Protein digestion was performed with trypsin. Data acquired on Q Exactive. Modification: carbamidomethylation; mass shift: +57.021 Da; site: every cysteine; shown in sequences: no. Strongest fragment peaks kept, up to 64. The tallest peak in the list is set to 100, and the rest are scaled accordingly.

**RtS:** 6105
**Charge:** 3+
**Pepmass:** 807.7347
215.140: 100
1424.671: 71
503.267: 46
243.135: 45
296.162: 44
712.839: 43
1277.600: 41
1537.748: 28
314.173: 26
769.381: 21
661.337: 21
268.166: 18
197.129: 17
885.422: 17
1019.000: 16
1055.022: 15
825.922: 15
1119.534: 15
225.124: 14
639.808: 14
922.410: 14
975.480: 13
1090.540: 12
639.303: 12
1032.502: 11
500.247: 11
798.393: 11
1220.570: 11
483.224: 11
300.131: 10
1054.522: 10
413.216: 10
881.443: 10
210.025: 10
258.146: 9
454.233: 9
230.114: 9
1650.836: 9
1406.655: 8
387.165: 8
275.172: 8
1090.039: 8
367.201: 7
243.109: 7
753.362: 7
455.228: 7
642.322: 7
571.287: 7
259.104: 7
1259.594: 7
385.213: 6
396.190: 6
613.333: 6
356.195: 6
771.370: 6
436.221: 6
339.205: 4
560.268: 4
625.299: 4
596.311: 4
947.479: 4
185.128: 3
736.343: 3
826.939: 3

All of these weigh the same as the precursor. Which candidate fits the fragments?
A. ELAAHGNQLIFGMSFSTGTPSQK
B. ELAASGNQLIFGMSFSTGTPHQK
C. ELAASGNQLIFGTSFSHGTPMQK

C. The matched b and y ions number 7 for A, 18 for B and 25 for C.

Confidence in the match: confident, 99%
Peak labels:
185.128  int. LA
215.140  a2
225.124  b2-H2O
230.114  int. AAS
243.109  int. NQ
243.135  b2
258.146  y2-NH3
259.104  int. SGN
275.172  y2
296.162  b3-H2O
300.131  int. GNQ
314.173  b3
356.195  int. NQL
367.201  b4-H2O
385.213  b4
387.165  int. SGNQ
413.216  int. GNQL
454.233  b5-H2O
503.267  y4
560.268  y10 2+
625.299  b7-H2O
639.303  y12 2+
639.808  y12 2+ iso1
661.337  y6
712.839  y13 2+
753.362  b8-H2O
769.381  y14 2+
771.370  b8
798.393  y7
825.922  y15 2+
881.443  y16-NH3 2+
885.422  y8
975.480  y18 2+
1019.000  y19 2+
1032.502  y9
1054.522  y20 2+
1055.022  y20 2+ iso1
1090.039  y21 2+
1090.540  y21 2+ iso1
1119.534  y10
1220.570  y11
1259.594  y12-H2O
1277.600  y12
1406.655  y13-H2O
1424.671  y13
1537.748  y14
1650.836  y15